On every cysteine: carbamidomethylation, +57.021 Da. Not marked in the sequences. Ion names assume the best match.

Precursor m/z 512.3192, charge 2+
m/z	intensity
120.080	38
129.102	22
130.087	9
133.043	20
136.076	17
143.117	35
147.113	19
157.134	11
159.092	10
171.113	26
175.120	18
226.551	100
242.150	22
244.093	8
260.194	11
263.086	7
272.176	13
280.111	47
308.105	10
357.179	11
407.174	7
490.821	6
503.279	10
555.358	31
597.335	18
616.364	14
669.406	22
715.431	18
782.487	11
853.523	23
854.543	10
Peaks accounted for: 175.120 is y1 +R, 555.358 is y5, 669.406 is y6 +N, 782.487 is y7 +I, 853.523 is y8 +A, 171.113 is b2 +AV, 242.150 is b3 +A, 143.117 is a2
Best candidate: AVAINPLLGR, probability 0.99
Mods: none | Theoretical neutral mass: 1022.6237 Da | Error: +0.2 ppm | Matched intensity: 30% | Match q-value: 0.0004 | Observed mass: 1022.624 Da | Order not shown by the fragments: A1-V2, P6-G9
Another precursor seems to contribute: CFVLNELK, 2+, precursor 511.77. Ions: 147.113 is y1, 308.105 is b2, 407.174 is b3, 503.279 is y4, 616.364 is y5, 715.431 is y6

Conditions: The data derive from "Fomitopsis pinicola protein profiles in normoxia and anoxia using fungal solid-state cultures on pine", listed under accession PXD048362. Species sampled: Fomitopsis pinicola. Peptides were generated by digestion with trypsin. Acquisition instrument: Orbitrap Exploris 480.